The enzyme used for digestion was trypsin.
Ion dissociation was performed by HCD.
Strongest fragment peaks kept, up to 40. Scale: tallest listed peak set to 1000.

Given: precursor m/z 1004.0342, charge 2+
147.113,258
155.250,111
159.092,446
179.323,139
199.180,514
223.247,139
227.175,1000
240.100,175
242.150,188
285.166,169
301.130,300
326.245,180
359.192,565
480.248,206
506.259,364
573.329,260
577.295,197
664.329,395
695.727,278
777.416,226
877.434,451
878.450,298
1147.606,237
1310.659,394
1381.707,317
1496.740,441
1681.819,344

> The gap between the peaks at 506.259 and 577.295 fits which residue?
The spacing comes out at 71.036. That corresponds to alanine (A), residue mass 71.037.

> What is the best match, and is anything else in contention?
  ILVWNAYQELLSAFPDK	0.99

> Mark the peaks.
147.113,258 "y1"
155.250,111 "n/a"
159.092,446 "imm. W"
179.323,139 "n/a"
199.180,514 "a2"
223.247,139 "n/a"
227.175,1000 "b2"
240.100,175 "n/a"
242.150,188 "n/a"
285.166,169 "n/a"
301.130,300 "internal WN"
326.245,180 "b3"
359.192,565 "y3"
480.248,206 "n/a"
506.259,364 "y4"
573.329,260 "n/a"
577.295,197 "y5"
664.329,395 "y6"
695.727,278 "n/a"
777.416,226 "y7"
877.434,451 "n/a"
878.450,298 "n/a"
1147.606,237 "y10"
1310.659,394 "y11"
1381.707,317 "y12"
1496.740,441 "n/a"
1681.819,344 "y14"